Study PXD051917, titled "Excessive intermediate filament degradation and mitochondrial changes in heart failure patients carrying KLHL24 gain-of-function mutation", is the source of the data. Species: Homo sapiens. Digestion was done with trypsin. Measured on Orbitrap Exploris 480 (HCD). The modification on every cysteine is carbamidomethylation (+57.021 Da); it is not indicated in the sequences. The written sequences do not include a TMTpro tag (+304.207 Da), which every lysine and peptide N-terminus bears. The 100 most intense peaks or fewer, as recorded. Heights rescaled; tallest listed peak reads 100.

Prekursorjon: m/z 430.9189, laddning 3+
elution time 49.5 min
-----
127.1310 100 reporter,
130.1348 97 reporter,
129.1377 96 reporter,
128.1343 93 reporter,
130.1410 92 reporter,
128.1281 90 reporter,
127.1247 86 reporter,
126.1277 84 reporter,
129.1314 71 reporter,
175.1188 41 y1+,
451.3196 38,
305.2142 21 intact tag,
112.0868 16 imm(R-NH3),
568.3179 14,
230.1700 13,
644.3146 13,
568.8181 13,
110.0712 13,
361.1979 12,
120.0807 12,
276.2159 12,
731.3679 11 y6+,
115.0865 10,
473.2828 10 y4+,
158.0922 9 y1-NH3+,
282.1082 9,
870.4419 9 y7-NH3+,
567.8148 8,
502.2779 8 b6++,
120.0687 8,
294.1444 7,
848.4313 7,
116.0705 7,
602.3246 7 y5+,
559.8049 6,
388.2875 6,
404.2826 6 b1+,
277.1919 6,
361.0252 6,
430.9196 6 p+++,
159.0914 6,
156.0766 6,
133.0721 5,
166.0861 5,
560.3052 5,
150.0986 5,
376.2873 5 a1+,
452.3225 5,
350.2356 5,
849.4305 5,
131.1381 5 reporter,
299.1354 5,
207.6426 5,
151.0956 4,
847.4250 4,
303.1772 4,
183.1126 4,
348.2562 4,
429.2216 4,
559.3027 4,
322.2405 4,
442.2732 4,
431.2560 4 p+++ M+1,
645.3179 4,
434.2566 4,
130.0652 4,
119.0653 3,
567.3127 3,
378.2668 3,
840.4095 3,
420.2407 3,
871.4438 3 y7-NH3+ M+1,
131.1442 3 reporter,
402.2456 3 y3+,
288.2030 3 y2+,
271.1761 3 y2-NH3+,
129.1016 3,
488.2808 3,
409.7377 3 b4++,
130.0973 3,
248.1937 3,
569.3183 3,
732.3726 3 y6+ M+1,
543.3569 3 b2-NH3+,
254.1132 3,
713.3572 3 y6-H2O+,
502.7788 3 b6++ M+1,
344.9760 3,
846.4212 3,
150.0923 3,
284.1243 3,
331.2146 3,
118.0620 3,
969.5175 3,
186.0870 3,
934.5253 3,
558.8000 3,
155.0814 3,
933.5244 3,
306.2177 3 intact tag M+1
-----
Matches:
1) VREEANIR 99%
Chemical formula: C48[13C]7H96N16[15N]2O17
Theoretical neutral mass: 1289.7376 Da
Error: -2.1 ppm
Share of listed intensity explained: 72%
Species: Homo sapiens